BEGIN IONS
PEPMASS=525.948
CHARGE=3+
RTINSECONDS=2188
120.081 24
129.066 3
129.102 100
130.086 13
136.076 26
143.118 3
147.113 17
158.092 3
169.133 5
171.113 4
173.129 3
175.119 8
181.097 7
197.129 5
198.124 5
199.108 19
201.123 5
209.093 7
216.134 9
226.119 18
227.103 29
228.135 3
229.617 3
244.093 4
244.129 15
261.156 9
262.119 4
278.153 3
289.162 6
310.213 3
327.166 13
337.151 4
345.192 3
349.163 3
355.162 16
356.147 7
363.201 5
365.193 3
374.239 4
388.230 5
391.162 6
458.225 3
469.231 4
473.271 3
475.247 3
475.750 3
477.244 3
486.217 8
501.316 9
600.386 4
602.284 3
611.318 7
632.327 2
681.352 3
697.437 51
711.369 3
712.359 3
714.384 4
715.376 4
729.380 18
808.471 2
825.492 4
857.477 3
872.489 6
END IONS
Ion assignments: 147.113 (y1); 261.156 (y2); 374.239 (y3); 632.327 (y5); 729.380 (y6); 365.193 (y6^2); 857.477 (y7); 216.134 (b2); 363.201 (b3); 477.244 (b4); 715.376 (b12^2); 129.102 (y1-H2O); 130.086 (y1-NH3); 244.129 (y2-NH3); 711.369 (y6-H2O); 712.359 (y6-NH3); 198.124 (b2-H2O); 199.108 (b2-NH3); 345.192 (b3-H2O); 356.147 (internal PEE); 391.162 (internal FNE); 469.231 (internal PEEL); 486.217 (internal EELN); 120.081 (immonium F)
Candidate: SKFNEIKPEELNK (confidence 0.90)
Modified residues: none; Bonds covered: 9 of 12; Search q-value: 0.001; Precursor neutral mass: 1574.822 Da

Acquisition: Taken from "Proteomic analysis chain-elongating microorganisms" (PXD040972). The sample: organism: Clostridium kluyveri-dominated enrichment culture; material: cell pellet; medium: mineral medium. Digestion was done with trypsin. These are HCD spectra acquired on Q Exactive.